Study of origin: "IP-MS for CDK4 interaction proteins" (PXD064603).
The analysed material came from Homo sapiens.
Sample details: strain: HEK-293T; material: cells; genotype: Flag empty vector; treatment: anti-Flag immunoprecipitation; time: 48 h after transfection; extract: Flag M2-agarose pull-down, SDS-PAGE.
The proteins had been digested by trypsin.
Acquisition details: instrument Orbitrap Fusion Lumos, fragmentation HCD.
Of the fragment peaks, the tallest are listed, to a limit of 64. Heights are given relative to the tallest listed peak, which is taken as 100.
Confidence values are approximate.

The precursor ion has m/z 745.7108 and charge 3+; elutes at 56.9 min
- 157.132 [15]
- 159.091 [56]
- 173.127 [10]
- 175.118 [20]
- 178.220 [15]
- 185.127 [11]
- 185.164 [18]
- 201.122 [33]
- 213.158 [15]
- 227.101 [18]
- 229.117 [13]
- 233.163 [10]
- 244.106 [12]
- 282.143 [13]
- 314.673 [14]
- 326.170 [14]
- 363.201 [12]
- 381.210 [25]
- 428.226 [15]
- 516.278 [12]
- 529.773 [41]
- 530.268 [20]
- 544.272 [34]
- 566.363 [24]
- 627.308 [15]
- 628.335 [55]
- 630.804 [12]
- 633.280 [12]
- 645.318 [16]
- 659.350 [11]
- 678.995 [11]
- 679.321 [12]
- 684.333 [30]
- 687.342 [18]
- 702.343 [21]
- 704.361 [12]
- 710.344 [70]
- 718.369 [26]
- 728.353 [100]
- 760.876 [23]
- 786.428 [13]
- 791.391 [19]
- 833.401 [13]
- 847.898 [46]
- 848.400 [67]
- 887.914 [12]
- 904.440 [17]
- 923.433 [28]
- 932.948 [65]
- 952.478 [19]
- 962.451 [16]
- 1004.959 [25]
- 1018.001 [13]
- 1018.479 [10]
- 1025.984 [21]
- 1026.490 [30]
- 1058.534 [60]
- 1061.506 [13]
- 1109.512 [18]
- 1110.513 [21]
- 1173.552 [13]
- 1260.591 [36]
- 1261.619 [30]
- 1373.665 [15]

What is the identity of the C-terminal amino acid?
R = arginine.

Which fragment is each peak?
a2 (157.132), imm(W) (159.091), y1 (175.118), b2 (185.127), int(DPI) (326.170), b4 (428.226), y9++ (529.773), y11++ (630.804), y5 (633.280), y17+++ (684.333), y12++ (687.342), y13++ (760.876), y14++ (847.898), y7 (848.400), y15++ (904.440), y16++ (932.948), y17++ (1025.984), y17++ isotope (1026.490), y9 (1058.534), y18++ (1061.506), y10 (1173.552), y11 (1260.591), y12 (1373.665)

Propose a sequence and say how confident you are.
  LAWGLC(+71.04)FLSDPISKDDVER (good, 90%)